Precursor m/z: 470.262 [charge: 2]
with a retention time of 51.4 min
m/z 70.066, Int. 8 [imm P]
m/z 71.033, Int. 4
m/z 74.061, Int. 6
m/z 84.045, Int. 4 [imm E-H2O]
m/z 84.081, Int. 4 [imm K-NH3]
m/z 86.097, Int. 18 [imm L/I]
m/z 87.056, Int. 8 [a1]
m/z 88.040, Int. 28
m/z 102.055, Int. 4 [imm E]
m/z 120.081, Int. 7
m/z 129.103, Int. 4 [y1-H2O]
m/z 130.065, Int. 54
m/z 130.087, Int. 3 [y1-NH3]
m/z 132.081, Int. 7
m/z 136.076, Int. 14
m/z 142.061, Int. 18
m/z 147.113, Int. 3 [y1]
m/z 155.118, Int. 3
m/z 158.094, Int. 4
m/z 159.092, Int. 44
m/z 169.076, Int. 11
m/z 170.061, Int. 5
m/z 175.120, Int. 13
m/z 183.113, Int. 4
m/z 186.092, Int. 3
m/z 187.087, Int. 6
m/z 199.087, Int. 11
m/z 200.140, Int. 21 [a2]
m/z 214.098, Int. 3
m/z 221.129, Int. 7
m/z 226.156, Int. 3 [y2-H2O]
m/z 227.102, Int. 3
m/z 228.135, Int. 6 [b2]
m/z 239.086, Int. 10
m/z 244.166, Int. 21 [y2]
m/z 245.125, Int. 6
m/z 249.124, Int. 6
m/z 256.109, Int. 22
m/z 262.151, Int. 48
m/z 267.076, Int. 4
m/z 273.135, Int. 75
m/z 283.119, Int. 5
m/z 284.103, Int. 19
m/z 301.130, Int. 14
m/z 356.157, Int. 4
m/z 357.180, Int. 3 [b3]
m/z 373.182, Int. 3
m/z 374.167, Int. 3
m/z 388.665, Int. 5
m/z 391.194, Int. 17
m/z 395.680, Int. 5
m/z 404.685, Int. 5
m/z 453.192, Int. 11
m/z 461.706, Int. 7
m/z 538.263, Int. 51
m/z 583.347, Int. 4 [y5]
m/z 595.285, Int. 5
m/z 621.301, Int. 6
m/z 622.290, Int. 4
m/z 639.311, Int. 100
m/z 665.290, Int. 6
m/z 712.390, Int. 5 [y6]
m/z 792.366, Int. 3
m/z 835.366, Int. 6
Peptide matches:
1) NLELPEPK	90%
Mods: none
Chemical formula: C42H70N10O14
Calculated mass: 938.5073 Da
Matched intensity: 15%
Backbone bonds with an ion: 4 of 7
From protein: Pyruvate:ferredoxin (Flavodoxin) oxidoreductase (nifJ, D8DWJ0)
Residues: 382-389
Protein's organism: Segatella baroniae
Neutral mass: 938.509 Da
Order not fixed by the main ion series: N1-L2, L4-E6

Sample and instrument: The specimen is from Segatella baroniae B14. Sample conditions: strain: B14; material: cells; medium: M2-B. Digestion was done with trypsin. The measurements used Q Exactive HF as the mass spectrometer and HCD for fragmentation.